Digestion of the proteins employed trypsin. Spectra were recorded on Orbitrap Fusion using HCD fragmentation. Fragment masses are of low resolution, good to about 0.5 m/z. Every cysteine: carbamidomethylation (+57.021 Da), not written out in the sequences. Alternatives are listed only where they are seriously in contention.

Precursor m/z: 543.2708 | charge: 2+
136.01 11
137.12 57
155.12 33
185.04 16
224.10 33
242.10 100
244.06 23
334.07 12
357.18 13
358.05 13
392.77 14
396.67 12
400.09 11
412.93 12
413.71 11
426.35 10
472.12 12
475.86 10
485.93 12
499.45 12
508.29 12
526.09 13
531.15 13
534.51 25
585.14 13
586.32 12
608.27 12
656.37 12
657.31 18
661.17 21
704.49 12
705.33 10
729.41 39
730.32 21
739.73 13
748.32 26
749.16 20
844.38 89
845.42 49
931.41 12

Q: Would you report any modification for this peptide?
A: Yes. Mods: a heavy SILAC label on R2 and a heavy SILAC label on K9.

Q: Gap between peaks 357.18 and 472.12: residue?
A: The two peaks differ by 114.94; this matches aspartate (D), residue mass 115.03.

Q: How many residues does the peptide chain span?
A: 9 residues in total.

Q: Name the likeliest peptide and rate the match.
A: GR[Label:13C(6)15N(4)]NYLDDSK[Label:13C(6)15N(2)]
Reliability: secure

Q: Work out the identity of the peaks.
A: 136.01 (imm Y), 137.12 (y1-H2O), 155.12 (y1), 224.10 (b2), 242.10 (y2), 357.18 (y3), 472.12 (y4), 534.51 (precursor-H2O^2), 585.14 (y5), 729.41 (b6), 748.32 (y6), 844.38 (b7), 845.42 (b7 iso1), 931.41 (b8)

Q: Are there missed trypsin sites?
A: No site was missed.

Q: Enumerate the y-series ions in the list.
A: y1, y2, y3, y4, y5 and y6.

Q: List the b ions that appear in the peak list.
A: b2, b6, b7 and b8.